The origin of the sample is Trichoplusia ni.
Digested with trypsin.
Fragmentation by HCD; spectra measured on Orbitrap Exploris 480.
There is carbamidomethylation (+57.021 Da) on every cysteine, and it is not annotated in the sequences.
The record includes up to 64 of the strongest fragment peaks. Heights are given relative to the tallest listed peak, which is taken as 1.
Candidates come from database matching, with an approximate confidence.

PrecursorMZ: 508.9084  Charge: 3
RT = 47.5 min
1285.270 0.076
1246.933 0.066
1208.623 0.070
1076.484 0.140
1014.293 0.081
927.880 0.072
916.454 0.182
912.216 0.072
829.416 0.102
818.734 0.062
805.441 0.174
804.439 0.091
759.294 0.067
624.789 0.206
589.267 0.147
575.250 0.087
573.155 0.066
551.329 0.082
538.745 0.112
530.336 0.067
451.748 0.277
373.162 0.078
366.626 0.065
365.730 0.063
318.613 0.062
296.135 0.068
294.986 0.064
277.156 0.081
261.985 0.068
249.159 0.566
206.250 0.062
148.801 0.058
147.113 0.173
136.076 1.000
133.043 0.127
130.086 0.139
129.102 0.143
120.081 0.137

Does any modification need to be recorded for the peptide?
Negative.

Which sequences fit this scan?
1) YIATCSYDRTFK (confident, 99%)

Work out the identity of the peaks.
- y1, 147.113
- y4, 551.329
- y6, 829.416
- y7, 916.454
- y8, 1076.484
- y8²⁺, 538.745
- y9²⁺, 589.267
- y10²⁺, 624.789
- b2, 277.156
- y1-H2O, 129.102
- y1-NH3, 130.086
- a2, 249.159
- Imm-F, 120.081
- Imm-C(cam), 133.043
- Imm-Y, 136.076

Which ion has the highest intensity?
That peak, m/z 136.076, is Imm-Y: the immonium ion of tyrosine.

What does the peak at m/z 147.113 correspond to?
The signal at m/z 147.113 is annotated y1: the last residue (K), charge 1+.